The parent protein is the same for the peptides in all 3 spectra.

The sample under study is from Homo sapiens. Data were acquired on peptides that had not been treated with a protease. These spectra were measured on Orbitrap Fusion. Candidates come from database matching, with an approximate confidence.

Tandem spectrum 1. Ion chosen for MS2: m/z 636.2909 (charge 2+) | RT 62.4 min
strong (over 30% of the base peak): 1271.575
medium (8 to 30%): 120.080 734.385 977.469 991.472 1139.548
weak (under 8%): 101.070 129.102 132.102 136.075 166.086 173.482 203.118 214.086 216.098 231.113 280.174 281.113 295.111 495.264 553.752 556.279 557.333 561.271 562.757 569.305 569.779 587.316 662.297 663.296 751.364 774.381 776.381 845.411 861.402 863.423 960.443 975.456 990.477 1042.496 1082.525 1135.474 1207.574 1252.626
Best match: FM(ox)NEPRLSDF - 99%
Assigned peaks:
120.08 immonium F
166.09 y(1)
231.11 b(2)-CH4SO
281.11 y(2)
295.11 b(2)
553.75 b(9)++
562.76 y(9)++
569.31 PRLSD internal
734.39 y(6)
845.41 y(7)-H2O
863.42 y(7)
960.44 y(8)-NH3
977.47 y(8)
991.47 b(8)
1042.50 b(9)-CH4SO
1271.58 precursor

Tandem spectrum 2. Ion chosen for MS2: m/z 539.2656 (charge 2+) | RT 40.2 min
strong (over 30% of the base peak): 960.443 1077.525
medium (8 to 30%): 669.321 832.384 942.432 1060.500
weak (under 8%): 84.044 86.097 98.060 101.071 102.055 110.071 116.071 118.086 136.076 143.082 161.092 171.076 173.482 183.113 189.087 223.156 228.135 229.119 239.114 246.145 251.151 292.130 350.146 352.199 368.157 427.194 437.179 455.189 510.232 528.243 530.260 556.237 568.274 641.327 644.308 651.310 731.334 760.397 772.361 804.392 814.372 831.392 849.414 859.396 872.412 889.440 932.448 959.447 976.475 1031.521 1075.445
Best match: TSETHIYQV - 98%
Assigned peaks:
84.04 immonium E-H2O
86.10 immonium L/I
101.07 immonium Q
102.06 immonium E
110.07 immonium H
118.09 y(1)
136.08 immonium Y
161.09 a(2)
171.08 b(2)-H2O
189.09 b(2)
223.16 HI-CO internal
228.14 y(2)-H2O
229.12 y(2)-NH3
239.11 TH internal
246.15 y(2)
251.15 HI internal
292.13 YQ internal
350.15 ETH-H2O internal
352.20 THI internal
368.16 ETH internal
455.19 SETH internal
528.24 a(5)
530.26 precursor-H2O++
556.24 b(5)
641.33 a(6)
651.31 b(6)-H2O
669.32 b(6)
760.40 y(6)
804.39 a(7)
814.37 b(7)-H2O
832.38 b(7)
872.41 y(7)-NH3
889.44 y(7)
932.45 a(8)
942.43 b(8)-H2O
959.45 y(8)-NH3
960.44 b(8)
976.48 y(8)
1077.53 precursor

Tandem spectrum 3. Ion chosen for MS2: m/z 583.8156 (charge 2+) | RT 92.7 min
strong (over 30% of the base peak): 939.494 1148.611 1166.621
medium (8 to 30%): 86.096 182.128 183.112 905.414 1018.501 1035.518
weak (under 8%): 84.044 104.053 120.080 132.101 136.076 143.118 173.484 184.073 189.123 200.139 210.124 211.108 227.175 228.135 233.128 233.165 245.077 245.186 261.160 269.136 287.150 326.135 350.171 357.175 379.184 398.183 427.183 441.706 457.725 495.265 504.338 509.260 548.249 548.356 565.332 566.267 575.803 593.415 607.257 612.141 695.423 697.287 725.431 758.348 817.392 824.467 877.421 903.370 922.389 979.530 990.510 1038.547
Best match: QVDEFRFLL - 99%
Assigned peaks:
84.04 immonium E-H2O
86.10 immonium L/I
120.08 immonium F
132.10 y(1)
200.14 a(2)
210.12 b(2)-H2O
211.11 b(2)-NH3
227.18 y(2)-H2O
228.14 b(2)
245.19 y(2)
326.14 b(3)-NH3
379.18 b(6)-H2O++
509.26 b(8)-H2O++
548.25 DEFR internal
548.36 y(4)
695.42 y(5)
758.35 b(6)-NH3
824.47 y(6)
905.41 b(7)-NH3
939.49 y(7)
1018.50 b(8)-NH3
1035.52 b(8)
1166.62 precursor

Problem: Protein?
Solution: Cleavage and polyadenylation specificity factor subunit 2 (CPSF2, Q9P2I0).

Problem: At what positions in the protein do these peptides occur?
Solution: QVDEFRFLL (24-32), TSETHIYQV (600-608), FMNEPRLSDF (715-724).

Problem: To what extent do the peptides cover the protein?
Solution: 28 out of 782 residues (4%).